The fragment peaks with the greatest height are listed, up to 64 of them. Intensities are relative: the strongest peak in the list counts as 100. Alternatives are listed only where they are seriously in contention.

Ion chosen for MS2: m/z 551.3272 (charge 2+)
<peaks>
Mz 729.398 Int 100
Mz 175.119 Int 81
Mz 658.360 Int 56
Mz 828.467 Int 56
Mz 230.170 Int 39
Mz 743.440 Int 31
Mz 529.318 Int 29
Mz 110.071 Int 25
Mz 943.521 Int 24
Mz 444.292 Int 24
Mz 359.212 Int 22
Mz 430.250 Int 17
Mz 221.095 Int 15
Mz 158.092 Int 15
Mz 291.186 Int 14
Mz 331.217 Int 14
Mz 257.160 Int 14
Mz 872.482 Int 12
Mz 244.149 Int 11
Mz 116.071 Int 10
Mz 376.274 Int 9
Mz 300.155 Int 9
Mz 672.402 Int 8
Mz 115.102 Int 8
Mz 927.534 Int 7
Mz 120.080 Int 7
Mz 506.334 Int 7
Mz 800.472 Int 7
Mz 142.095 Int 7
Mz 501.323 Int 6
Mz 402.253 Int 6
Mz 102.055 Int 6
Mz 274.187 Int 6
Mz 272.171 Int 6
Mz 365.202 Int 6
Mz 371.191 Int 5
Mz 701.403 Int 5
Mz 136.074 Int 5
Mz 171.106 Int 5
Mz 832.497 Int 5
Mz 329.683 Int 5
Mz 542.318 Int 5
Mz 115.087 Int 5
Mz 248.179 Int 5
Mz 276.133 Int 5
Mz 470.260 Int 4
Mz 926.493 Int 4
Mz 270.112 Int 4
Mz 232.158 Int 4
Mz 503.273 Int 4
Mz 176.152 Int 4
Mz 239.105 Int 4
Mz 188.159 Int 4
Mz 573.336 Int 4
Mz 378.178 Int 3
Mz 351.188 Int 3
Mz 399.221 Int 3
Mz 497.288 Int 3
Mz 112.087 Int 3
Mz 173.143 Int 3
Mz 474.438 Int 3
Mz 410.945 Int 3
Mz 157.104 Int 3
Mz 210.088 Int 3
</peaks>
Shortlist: {"[+229.1629]-EAVEAVVR": "99%"}
Mods: a TMT 6/10/11-plex tag on the N-terminus | Formula: C45[13C]4H85N12[15N]O15 | Calculated monoisotopic mass: 1100.6393 Da | Precursor mass error: +0.5 ppm | Matched intensity: 70% | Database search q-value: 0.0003 | From protein: LIX1-like protein (LIX1L, Q8IVB5) | Position in protein: 79-86 | Measured neutral mass: 1100.640 Da
Ions assigned: 729.40 is b5+, 175.12 is y1+, 658.36 is b4+, 828.47 is b6+, 230.17 is whole tag, 743.44 is y7+, 529.32 is b3+, 444.29 is y4+, 359.21 is b1+, 430.25 is b2+, 158.09 is y1-NH3+, 331.22 is a1+, 257.16 is y2-NH3+, 300.16 is int(AVE), 672.40 is y6+, 927.53 is b7+, 800.47 is a6+, 501.32 is a3+, 402.25 is a2+, 102.06 is immonium E, 274.19 is y2+, 371.19 is int(AVEA), 701.40 is a5+, 542.32 is p-H2O++, 573.34 is y5+, 399.22 is int(VEAV), 112.09 is immonium R-NH3

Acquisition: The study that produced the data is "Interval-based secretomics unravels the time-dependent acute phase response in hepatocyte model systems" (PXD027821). The sample originates from Homo sapiens. Recorded for this sample: material: secretome (cell culture supernatant). The protease used was trypsin. The instrument used was Q Exactive.